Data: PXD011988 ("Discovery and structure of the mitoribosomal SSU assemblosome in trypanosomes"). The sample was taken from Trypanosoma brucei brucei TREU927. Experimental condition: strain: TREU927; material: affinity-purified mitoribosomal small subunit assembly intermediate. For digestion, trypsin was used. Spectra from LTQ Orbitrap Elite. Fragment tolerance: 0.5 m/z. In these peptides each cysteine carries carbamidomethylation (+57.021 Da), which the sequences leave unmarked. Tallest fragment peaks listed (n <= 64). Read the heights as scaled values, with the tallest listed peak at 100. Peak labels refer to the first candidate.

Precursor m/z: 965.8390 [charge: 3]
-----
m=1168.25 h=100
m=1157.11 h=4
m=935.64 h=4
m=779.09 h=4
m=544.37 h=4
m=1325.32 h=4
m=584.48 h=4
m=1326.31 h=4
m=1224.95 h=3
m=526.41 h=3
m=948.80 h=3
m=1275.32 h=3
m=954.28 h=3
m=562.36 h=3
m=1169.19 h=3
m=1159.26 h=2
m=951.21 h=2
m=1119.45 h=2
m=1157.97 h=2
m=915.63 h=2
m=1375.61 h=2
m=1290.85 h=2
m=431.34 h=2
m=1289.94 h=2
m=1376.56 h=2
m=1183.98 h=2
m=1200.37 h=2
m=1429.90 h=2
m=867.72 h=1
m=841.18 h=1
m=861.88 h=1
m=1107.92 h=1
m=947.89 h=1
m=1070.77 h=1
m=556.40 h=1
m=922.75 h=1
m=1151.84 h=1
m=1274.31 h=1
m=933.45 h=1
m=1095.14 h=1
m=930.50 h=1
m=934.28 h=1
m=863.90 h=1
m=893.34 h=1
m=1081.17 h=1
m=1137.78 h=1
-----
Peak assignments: y(21)(2+) (1119.45), y(25)(2+) (1325.32), b(5) (562.36), b(5)-18 (544.37)
Suggested sequence: FVTTIPPLVGMGNYPLTGNWAEGLVVK, carrying a sodium ion in place of a proton (+21.982 Da) at an undetermined site, toss-up, 40% / other, toss-up, 60%
Observed mass: 2894.495 Da